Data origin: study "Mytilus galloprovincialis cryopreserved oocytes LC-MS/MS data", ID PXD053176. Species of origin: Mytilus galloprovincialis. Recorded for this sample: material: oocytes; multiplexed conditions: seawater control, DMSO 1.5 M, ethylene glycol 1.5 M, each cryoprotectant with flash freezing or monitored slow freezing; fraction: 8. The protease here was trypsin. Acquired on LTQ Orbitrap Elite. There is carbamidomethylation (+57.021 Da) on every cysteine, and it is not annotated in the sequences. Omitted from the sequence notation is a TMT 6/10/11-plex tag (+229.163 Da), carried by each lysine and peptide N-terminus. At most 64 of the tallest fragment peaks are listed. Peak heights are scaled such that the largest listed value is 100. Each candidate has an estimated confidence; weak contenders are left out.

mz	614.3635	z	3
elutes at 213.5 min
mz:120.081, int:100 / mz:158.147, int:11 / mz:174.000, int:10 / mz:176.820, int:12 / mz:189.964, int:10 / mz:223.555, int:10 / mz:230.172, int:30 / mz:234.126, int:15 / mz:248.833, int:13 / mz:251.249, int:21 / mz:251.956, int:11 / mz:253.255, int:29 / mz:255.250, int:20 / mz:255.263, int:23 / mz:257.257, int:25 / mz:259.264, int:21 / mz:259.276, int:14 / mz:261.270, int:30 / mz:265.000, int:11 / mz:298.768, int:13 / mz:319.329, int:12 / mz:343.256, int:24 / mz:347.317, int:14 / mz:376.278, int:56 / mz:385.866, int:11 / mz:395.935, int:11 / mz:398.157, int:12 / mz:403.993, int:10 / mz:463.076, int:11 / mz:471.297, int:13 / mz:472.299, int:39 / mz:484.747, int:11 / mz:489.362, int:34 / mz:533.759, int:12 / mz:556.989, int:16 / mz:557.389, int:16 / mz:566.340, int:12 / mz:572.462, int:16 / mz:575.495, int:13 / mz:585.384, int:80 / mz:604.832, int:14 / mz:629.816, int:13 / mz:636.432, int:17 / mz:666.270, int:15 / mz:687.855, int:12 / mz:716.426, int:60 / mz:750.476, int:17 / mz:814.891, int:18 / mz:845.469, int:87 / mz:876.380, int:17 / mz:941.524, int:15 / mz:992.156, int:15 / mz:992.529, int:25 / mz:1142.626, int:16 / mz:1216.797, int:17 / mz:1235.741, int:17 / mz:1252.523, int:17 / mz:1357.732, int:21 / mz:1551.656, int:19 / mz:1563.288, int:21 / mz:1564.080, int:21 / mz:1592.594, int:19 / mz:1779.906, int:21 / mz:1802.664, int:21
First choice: IEIMEFVNFLK [high, 99%]
Modifications: only the fixed ones | Theoretical neutral mass: 1840.0574 Da | Error: +6.1 ppm | Matched intensity: 42% | Source protein: AFG3 family protein (MGAL_10B040840, A0A8B6DJM9) | Position in protein: 300-310 | Observed mass: 1840.069 Da | Residues whose order the peaks leave open: none
Labelled peaks: 120.081 is immonium F, 845.469 is b5, 585.384 is b3, 716.426 is b4, 376.278 is y1, 472.299 is b2, 489.362 is y2, 230.172 is whole tag, 992.529 is b6, 343.256 is b1, 636.432 is y3, 750.476 is y4, 557.389 is a3